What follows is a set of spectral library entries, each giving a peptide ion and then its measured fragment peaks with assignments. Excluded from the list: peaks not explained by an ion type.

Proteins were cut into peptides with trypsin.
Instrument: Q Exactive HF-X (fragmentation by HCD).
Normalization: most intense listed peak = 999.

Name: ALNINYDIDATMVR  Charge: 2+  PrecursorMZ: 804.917
<pre>
136.078;203 immonium Y,
157.136;326 a2,
175.121;189 y1,
185.131;378 b2,
200.142;438 int. LN-CO,
228.137;326 int. LN,
299.175;999 b3,
342.180;79 int. NIN,
384.267;152 a4,
405.234;67 y3,
412.263;104 b4,
506.278;70 y4,
509.282;91 b5-NH3,
577.322;276 y5,
692.349;277 y6,
920.462;615 y8,
1083.529;503 y9,
1180.546;107 y10-NH3,
1197.572;969 y10,
1310.659;191 y11
</pre>
Confidence in the match: high

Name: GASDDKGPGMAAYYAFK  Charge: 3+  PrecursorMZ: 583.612
<pre>
101.073;999 a2,
104.054;254 immonium M,
115.088;71 int. AA-CO,
120.082;380 immonium F,
129.068;569 b2,
129.104;793 y1-H2O,
130.088;149 y1-NH3,
136.078;578 immonium Y,
143.084;103 int. AA,
147.115;383 y1,
155.083;65 int. GP,
203.069;59 int. SD,
207.116;78 int. AY-CO,
216.101;100 b3,
235.111;74 int. AY,
244.133;215 int. DK,
276.175;68 y2-H2O,
294.185;338 y2,
365.223;276 y3,
469.212;81 int. AAYY,
528.287;336 y4,
652.335;102 y12²⁺,
691.354;356 y5,
709.851;156 y13²⁺,
728.337;83 b8,
762.392;468 y6,
767.361;191 y14²⁺,
785.351;178 b9,
810.881;325 y15²⁺,
811.381;363 y15²⁺ isotope,
833.431;384 y7,
916.392;72 b10,
964.476;69 y8,
1021.493;87 y9,
1118.548;252 y10,
1175.569;330 y11
</pre>
Confidence in the match: high

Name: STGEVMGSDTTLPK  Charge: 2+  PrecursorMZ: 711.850
<pre>
104.055;382 immonium M,
129.104;135 y1-H2O,
147.115;175 y1,
161.094;215 a2,
171.079;99 b2-H2O,
189.089;352 b2,
226.157;75 y2-H2O,
228.101;262 b3-H2O,
244.168;708 y2,
246.114;89 b3,
286.143;282 int. GEV,
288.122;124 int. TGE,
347.160;152 a4,
357.144;222 b4-H2O,
357.254;94 y3,
375.156;526 b4,
446.230;155 a5,
456.214;171 b5-H2O,
474.225;198 b5,
559.351;105 y5,
761.414;110 y7,
818.435;820 y8,
949.478;999 y9,
1234.615;228 y12
</pre>
Confidence in the match: high

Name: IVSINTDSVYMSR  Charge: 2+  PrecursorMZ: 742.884
<pre>
173.131;344 int. SI-CO,
175.121;146 y1,
183.116;77 int. SI-H2O,
185.167;999 a2,
187.111;61 int. VS,
201.126;139 int. SI,
213.163;565 b2,
216.102;66 int. NT,
228.138;49 int. IN,
262.156;66 y2,
282.185;394 b3-H2O,
295.117;58 int. YM,
300.196;369 b3,
315.171;68 int. SIN,
393.198;96 y3,
395.271;94 b4-H2O,
527.741;98 y9-H2O²⁺,
556.262;209 y4,
655.338;55 y5,
857.395;252 y7,
958.442;375 y8,
1054.478;86 y9-H2O,
1055.459;110 y9-NH3,
1072.486;883 y9,
1185.572;199 y10,
1254.589;67 y11-H2O,
1272.605;871 y11,
1371.675;54 y12
</pre>
Confidence in the match: high

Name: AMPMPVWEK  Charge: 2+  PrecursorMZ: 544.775
<pre>
104.054;51 immonium M,
129.104;131 y1-H2O,
130.088;60 y1-NH3,
147.115;105 y1,
175.092;387 a2,
203.087;94 b2,
329.684;66 y5²⁺,
383.212;67 int. PVW,
425.229;55 int. PMPV,
443.733;243 y7²⁺,
462.240;203 y3,
512.255;91 int. PVWE,
658.364;999 y5,
789.406;124 y6,
886.459;354 y7
</pre>
Confidence in the match: high

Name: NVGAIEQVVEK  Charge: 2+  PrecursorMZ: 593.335
<pre>
129.104;22 y1-H2O,
130.088;11 y1-NH3,
147.115;41 y1,
157.100;12 int. VG,
186.126;999 a2,
197.094;25 b2-NH3,
214.122;330 b2,
228.137;30 int. QV,
242.153;14 int. GAI,
243.139;10 int. IE,
254.116;22 b3-NH3,
258.112;17 int. EQ,
258.149;24 y2-H2O,
271.144;115 b3,
276.160;40 y2,
325.154;11 b4-NH3,
339.171;22 int. EQV-H2O,
342.181;71 b4,
357.181;22 int. EQV,
371.197;42 int. IEQ,
375.229;77 y3,
438.240;22 b5-NH3,
470.268;23 int. IEQV,
474.300;46 y4,
584.327;24 prec-H2O²⁺,
602.359;52 y5,
713.387;20 y6-H2O,
731.402;145 y6,
844.488;131 y7,
915.527;62 y8,
954.532;13 y9-H2O,
972.548;631 y9
</pre>
Confidence in the match: high